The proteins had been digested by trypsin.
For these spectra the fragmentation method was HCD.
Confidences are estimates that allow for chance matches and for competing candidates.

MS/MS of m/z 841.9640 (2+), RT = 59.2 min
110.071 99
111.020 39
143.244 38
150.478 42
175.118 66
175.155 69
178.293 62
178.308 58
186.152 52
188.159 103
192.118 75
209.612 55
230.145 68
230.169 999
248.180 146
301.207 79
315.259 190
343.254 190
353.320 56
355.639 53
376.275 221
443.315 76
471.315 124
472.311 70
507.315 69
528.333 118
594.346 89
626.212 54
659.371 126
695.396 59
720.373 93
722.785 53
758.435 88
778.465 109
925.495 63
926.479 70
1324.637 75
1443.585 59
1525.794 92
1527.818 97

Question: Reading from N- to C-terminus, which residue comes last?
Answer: It is lysine (K).

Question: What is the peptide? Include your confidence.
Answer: [TMT6plex]-LQGMVTETSMK[TMT6plex]
Assignment confidence: confident, 99%

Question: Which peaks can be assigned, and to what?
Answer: 230.169 = cleaved tag | 315.259 = a1 | 343.254 = b1 | 376.275 = y1 | 443.315 = a2 | 471.315 = b2 | 507.315 = y2 | 528.333 = b3 | 594.346 = y3 | 659.371 = b4 | 695.396 = y4 | 758.435 = b5 | 925.495 = y6

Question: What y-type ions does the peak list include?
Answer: y1, y2, y3, y4 and y6.